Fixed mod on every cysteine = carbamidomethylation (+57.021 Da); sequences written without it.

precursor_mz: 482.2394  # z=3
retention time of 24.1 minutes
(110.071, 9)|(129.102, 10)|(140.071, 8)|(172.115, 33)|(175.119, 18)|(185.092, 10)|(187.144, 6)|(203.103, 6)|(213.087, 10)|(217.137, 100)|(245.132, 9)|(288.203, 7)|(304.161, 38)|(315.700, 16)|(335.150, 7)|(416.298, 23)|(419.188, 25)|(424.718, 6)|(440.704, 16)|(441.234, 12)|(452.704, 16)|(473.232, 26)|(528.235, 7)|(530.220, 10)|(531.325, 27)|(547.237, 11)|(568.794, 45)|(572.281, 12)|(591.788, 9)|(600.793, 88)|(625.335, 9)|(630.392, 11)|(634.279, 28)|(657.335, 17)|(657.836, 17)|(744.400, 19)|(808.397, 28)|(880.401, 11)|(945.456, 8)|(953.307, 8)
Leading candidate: MIGPTHGQM(+15.99)TVTR
Chance of being right: 99%
PTMs: oxidation on M9
Elemental formula: C59H101N19O19S2
Share of listed intensity explained: 55%
Cleavages seen: 6 of 12
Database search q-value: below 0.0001
From protein: Tyrosine-protein kinase JAK1 (Jak1, P52332)
Species: Mus musculus
Peak identities:
(110.071, 9) "Imm-H"|(129.102, 10) "?"|(140.071, 8) "?"|(172.115, 33) "?"|(175.119, 18) "y1"|(185.092, 10) "?"|(187.144, 6) "?"|(203.103, 6) "?"|(213.087, 10) "?"|(217.137, 100) "a2"|(245.132, 9) "b2"|(288.203, 7) "?"|(304.161, 38) "?"|(315.700, 16) "?"|(335.150, 7) "?"|(416.298, 23) "?"|(419.188, 25) "?"|(424.718, 6) "?"|(440.704, 16) "?"|(441.234, 12) "y8-CH4SO++"|(452.704, 16) "?"|(473.232, 26) "y8++"|(528.235, 7) "?"|(530.220, 10) "?"|(531.325, 27) "?"|(547.237, 11) "?"|(568.794, 45) "y11-CH4SO++"|(572.281, 12) "y10++"|(591.788, 9) "y11-H2O++"|(600.793, 88) "y11++"|(625.335, 9) "y12-CH4SO++"|(630.392, 11) "?"|(634.279, 28) "?"|(657.335, 17) "y12++"|(657.836, 17) "y12++ isotope"|(744.400, 19) "y7-CH4SO"|(808.397, 28) "y7"|(880.401, 11) "?"|(945.456, 8) "y8"|(953.307, 8) "?"

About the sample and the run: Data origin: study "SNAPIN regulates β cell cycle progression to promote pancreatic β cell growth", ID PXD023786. The sample derives from Mus musculus. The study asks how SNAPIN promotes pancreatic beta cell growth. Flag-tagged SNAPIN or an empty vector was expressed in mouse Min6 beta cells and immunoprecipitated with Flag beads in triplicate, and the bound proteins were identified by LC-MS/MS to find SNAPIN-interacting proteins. The sample: strain: Min6; material: pancreatic beta cell line cells; treatment: anti-Flag pull-down; extract: Flag immunoprecipitation eluate. Protease: trypsin. Fragmentation was carried out by HCD, with Orbitrap Fusion Lumos as the instrument.